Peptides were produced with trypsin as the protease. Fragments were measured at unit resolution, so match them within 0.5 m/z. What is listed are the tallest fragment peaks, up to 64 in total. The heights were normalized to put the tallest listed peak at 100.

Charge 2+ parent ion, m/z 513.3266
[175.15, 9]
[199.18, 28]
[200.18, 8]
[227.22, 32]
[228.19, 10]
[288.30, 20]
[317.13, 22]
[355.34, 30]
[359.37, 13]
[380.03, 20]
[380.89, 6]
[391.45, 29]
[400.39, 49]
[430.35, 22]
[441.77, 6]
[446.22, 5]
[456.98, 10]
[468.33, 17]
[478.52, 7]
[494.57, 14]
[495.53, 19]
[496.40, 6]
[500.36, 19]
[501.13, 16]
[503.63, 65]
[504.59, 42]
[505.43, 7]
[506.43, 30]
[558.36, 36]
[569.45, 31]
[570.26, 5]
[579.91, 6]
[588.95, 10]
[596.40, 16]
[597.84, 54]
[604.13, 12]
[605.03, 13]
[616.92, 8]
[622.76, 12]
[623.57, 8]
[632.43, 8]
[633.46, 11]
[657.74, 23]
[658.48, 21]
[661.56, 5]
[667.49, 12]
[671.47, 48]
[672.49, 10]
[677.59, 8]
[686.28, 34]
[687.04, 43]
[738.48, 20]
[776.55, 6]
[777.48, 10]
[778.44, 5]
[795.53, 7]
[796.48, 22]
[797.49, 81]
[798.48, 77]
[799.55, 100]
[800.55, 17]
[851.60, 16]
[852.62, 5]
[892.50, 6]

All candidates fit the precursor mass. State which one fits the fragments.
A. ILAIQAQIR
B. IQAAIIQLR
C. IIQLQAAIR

C fits best. Matched b and y fragment ions: 8 for A, 5 for B and 16 for C.

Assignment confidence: 0.95
Identified fragments: [(175.15, "y1"), (199.18, "a2"), (227.22, "b2"), (288.30, "y2"), (355.34, "b3"), (359.37, "y3"), (400.39, "y7 2+"), (430.35, "y4"), (456.98, "y8 2+"), (468.33, "b4"), (558.36, "y5"), (596.40, "b5"), (667.49, "b6"), (671.47, "y6"), (672.49, "y6 isotope"), (738.48, "b7"), (799.55, "y7"), (800.55, "y7 isotope"), (851.60, "b8"), (852.62, "b8 isotope")]